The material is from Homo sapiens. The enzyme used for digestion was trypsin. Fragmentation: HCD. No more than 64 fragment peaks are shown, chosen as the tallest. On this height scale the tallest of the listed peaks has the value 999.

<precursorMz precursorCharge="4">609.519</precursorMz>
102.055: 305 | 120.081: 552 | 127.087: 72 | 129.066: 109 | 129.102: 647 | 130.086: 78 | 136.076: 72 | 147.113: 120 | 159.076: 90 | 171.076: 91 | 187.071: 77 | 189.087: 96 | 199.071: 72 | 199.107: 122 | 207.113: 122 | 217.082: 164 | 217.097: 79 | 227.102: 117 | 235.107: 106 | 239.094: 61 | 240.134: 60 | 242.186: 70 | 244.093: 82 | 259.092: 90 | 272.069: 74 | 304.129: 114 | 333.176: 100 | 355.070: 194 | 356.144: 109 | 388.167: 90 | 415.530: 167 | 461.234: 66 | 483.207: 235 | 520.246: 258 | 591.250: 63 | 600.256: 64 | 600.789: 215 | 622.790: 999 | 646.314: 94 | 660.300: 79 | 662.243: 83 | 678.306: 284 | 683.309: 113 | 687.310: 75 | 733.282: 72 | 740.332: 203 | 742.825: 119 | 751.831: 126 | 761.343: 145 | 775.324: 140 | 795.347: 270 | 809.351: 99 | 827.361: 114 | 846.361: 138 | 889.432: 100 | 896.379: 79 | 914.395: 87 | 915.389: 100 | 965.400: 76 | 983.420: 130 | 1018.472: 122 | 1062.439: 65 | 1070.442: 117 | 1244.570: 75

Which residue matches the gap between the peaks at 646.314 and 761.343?
They sit 115.029 apart, and that matches aspartate (D) (residue mass 115.027).

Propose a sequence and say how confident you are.
LKEC[+57.0215]EDASEEPEEKDANQGEK
How sure: 99%

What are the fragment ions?
622.790,y11++
129.102,y1-H2O
102.055,imm. E
678.306,y12-H2O++
795.347,y14++
415.530,y11+++
761.343,y7
775.324,b6
846.361,b7
751.831,y13++
1018.472,y9
147.113,y1
742.825,y13-H2O++
356.144,int EEP
333.176,y3
915.389,b8-H2O
889.432,y8
646.314,y6
388.167,b6++
660.300,b5
130.086,y1-NH3
687.310,y12++
1244.570,y11
242.186,b2
461.234,y4
1062.439,b9

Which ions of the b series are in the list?
b2, b5, b6, b7 and b9.

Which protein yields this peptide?
Large neutral amino acids transporter small subunit 4 (SLC43A2, Q8N370), residues 389 to 409.